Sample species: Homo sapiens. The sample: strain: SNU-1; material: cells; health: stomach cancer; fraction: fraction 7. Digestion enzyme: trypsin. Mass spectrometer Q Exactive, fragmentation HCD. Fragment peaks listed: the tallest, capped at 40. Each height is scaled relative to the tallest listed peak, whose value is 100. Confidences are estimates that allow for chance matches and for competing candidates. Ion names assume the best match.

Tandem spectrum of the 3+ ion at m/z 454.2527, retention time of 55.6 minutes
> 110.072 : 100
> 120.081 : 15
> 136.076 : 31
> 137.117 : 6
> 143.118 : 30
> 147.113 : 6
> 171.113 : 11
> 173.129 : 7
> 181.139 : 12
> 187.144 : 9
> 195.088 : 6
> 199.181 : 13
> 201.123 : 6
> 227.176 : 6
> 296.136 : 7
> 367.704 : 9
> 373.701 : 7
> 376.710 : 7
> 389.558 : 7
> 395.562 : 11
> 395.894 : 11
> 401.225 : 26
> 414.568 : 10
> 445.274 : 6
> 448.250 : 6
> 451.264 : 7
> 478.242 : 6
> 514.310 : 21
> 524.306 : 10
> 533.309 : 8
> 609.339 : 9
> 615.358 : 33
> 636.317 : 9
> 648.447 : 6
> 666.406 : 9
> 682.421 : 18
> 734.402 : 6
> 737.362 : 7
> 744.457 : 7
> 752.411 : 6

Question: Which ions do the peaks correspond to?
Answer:
y1 181.139
y3 401.225
y4 514.310
y5 615.358
y6 752.411
y6 2+ 376.710
y9 2+ 533.309
b3 296.136
b6 609.339
b7 2+ 373.701
y6-H2O 734.402
y6-H2O 2+ 367.704
y9-H2O 2+ 524.306
b5-H2O 478.242
precursor-H2O 3+ 448.250
internal SL-CO 173.129
internal GH 195.088
internal LL-CO 199.181
internal SL 201.123
internal LL 227.176
internal HSLL 451.264
Imm-H 110.072
Imm-Y 136.076

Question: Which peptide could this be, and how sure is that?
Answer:
* TGHSLLHTLYGR(+6) [near certain]

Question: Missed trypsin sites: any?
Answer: No missed cleavages.

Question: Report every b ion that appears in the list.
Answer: b3, b6 and b7.

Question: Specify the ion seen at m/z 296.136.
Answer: The annotation at m/z 296.136 is b3, which stands for the first 3 residues (TGH), charge 1+.

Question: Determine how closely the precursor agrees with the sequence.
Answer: The calculated m/z equals 454.2524; accordingly, the error equals +0.6 ppm.